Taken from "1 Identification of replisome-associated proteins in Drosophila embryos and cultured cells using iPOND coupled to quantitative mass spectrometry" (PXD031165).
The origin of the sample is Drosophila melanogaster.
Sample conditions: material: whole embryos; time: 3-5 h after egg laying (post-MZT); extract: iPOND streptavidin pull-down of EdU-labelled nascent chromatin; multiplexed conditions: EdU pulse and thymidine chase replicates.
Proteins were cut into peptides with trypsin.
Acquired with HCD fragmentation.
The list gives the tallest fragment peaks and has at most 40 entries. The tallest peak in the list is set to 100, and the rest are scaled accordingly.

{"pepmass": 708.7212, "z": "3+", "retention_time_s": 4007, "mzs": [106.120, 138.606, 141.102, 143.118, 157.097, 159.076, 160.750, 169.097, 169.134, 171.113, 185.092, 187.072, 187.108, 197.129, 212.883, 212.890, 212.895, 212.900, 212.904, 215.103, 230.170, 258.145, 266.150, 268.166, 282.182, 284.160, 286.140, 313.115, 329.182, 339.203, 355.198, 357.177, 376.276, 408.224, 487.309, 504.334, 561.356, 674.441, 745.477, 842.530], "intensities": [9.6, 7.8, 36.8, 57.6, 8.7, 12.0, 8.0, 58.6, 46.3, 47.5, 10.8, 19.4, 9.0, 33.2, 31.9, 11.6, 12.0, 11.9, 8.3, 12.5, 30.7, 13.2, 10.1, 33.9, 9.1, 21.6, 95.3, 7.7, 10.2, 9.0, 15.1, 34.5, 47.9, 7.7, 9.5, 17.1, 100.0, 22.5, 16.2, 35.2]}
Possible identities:
- AVDAVSPVAAGADSAPAIGQK(+229.16) (confidence 90%)
PTMs: a TMT 6/10/11-plex tag on K21
Formula: C89[13C]4H155N24[15N]O31
Monoisotopic mass: 2123.1425 Da
Mass error: -0.4 ppm
Matched intensity: 88%
Backbone bonds with an ion: 9 of 20
From protein: Amun, isoform A (Amun, Q9VYV4)
Protein's organism: Drosophila melanogaster
Residues whose order the peaks leave open: A1-V2, V5-A15
Ion assignments: 376.276 -> y1 | 504.334 -> y2 | 561.356 -> y3 | 674.441 -> y4 | 745.477 -> y5 | 842.530 -> y6 | 171.113 -> b2 | 286.140 -> b3 | 357.177 -> b4 | 487.309 -> y2-NH3 | 143.118 -> a2 | 258.145 -> a3 | 329.182 -> a4 | 141.102 -> internal-AP-CO | 157.097 -> internal-SP-CO | 159.076 -> internal-SA | 169.097 -> internal-AP | 169.134 -> internal-PV-CO | 185.092 -> internal-SP | 187.072 -> internal-DA | 187.108 -> internal-VS | 197.129 -> internal-PV | 215.103 -> internal-VD | 266.150 -> internal-VSP-H2O | 268.166 -> internal-PVA | 282.182 -> internal-PAI | 284.160 -> internal-VSP | 339.203 -> internal-PVAA | 355.198 -> internal-AVSP | 230.170 -> tag ion